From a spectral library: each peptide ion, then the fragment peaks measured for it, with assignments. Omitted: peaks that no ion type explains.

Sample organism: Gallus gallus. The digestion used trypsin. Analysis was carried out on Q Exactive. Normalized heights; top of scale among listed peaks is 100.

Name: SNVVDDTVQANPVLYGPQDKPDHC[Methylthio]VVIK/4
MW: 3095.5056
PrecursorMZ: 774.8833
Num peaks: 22
136.07 35 imm. Y
147.11 15 y1
197.13 14 int PV
201.12 7 int TV
202.08 100 b2
253.09 8 int DH
301.15 44 b3
431.18 10 int VDDT
652.00 11 y17+++
712.84 10 y12++
731.32 6 b7
741.36 26 y13++
744.38 7 y6
822.90 22 y14++
879.44 36 y15++
956.47 11 y8
977.50 66 y17++
1034.51 19 y18++
1070.04 18 y19++
1125.55 14 y20-NH3++
1134.07 17 y20++
1481.70 13 y13
Confidence in the match: almost certain

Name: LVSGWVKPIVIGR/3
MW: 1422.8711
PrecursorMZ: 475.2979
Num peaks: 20
112.09 2 imm. R-NH3
159.09 58 imm. W
175.12 13 y1
183.15 7 int PI-CO
185.16 71 a2
211.14 7 int PI
213.16 15 b2
327.72 8 y6++
331.14 41 int SGW
345.22 6 y3
391.77 7 y7++
430.21 7 int VSGW
438.31 2 int VKPI
444.29 10 y4
557.38 6 y5
562.85 7 y10++
606.37 22 y11++
654.43 100 y6
782.52 38 y7
881.59 18 y8
Confidence in the match: almost certain